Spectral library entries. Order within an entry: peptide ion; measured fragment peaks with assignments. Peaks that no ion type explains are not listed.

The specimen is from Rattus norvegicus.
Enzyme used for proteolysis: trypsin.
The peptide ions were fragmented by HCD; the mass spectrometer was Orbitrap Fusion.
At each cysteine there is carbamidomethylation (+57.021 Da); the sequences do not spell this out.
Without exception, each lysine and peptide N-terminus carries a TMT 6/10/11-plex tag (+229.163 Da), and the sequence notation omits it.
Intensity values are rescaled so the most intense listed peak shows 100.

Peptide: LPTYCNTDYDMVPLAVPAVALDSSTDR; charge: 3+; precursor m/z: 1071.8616
133.043/9.8 = immonium C(cam)
136.076/54.9 = immonium Y
141.102/17.6 = internal PA-CO
158.092/7.5 = y1-NH3
169.097/26.5 = internal PA
175.119/56.9 = y1
183.149/77.6 = internal PL-CO
211.144/71.3 = internal PL
216.098/10.9 = internal NT
217.082/8.9 = internal TD
230.170/63.8 = whole tag
251.103/18.3 = internal DY-CO
268.166/30.0 = internal AVP
273.119/6.9 = y2-NH3
275.081/13.3 = internal CN
279.098/11.1 = internal DY
282.181/100.0 = internal PLA
315.260/38.1 = a1
339.203/27.1 = internal AVPA
343.255/98.2 = b1
381.250/16.7 = internal VPLA
394.125/7.9 = internal DYD
440.308/7.3 = b2
478.226/7.3 = y4
491.156/7.9 = internal CNTD
513.360/7.9 = a3
523.345/13.0 = b3-H2O
541.355/54.5 = b3
547.247/11.9 = y5-H2O
565.258/86.5 = y5
567.314/8.2 = internal PAVALD
676.424/22.7 = a4
680.285/10.0 = y6
686.408/8.8 = b4-H2O
704.419/67.2 = b4
793.370/7.1 = y7
836.453/13.7 = a5
864.405/7.0 = y8
864.449/35.7 = b5
963.474/8.2 = y9
978.492/23.2 = b6
1113.553/6.9 = y11-H2O
1114.547/8.1 = y11-NH3
1131.563/77.8 = y11
1194.566/23.7 = b8
1230.631/11.9 = y12
1301.669/9.0 = y13
1472.655/21.7 = b10
1473.659/22.7 = b10 isotope
1511.804/32.6 = y15
1512.808/40.2 = y15 isotope
Match probability: 99%

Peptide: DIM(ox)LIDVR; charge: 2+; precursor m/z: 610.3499
158.092/5.6 = y1-NH3
175.119/22.1 = y1
230.170/13.2 = whole tag
256.177/1.4 = y2-H2O
257.161/8.9 = y2-NH3
274.187/100.0 = y2
317.203/4.2 = a1
345.198/24.0 = b1
372.188/1.4 = y3-NH3
430.287/20.1 = a2
458.282/12.5 = b2
541.319/17.1 = b3-CH4SO
578.351/19.2 = prec-CH4SO(2+)
605.317/5.5 = b3
615.383/1.5 = y5
654.403/15.2 = b4-CH4SO
698.420/2.7 = y6-CH4SO
718.401/2.9 = b4
767.487/5.2 = b5-CH4SO
811.504/8.1 = y7-CH4SO
882.513/32.1 = b6-CH4SO
946.512/2.4 = b6
Match probability: 99%

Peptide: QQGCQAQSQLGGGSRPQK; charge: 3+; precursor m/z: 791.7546
133.043/7.2 = immonium C(cam)
200.103/9.0 = internal QA
230.170/100.0 = whole tag
301.197/10.3 = y3(2+)
330.234/25.0 = a1
346.117/11.6 = internal QGC
358.229/46.5 = b1
376.276/24.8 = y1
458.293/10.7 = a2
486.288/35.8 = b2
508.295/9.0 = y8(2+)
543.309/26.2 = b3
601.387/60.1 = y3
628.867/7.9 = y10(2+)
672.383/10.7 = y11(2+)
675.345/15.9 = a4
703.339/35.5 = b4
740.464/7.1 = y4-NH3
785.752/8.2 = prec-H2O(3+)
786.077/22.0 = prec-NH3(3+)
831.398/39.0 = b5
835.959/7.8 = y14(2+)
902.436/27.8 = b6
915.978/12.6 = y15(2+)
941.538/10.6 = y7-NH3
944.488/10.1 = y16(2+)
958.564/12.3 = y7
998.559/27.2 = y8-NH3
999.997/21.3 = y17-NH3(2+)
1008.508/30.2 = y17(2+)
1015.584/44.3 = y8
1030.494/13.8 = b7
1111.641/12.8 = y9-NH3
1117.524/10.8 = b8
1128.669/23.7 = y9
1239.706/11.3 = y10-NH3
1256.726/9.0 = y10
1343.761/24.1 = y11
1471.816/7.2 = y12
1542.850/8.8 = y13
Match probability: 99%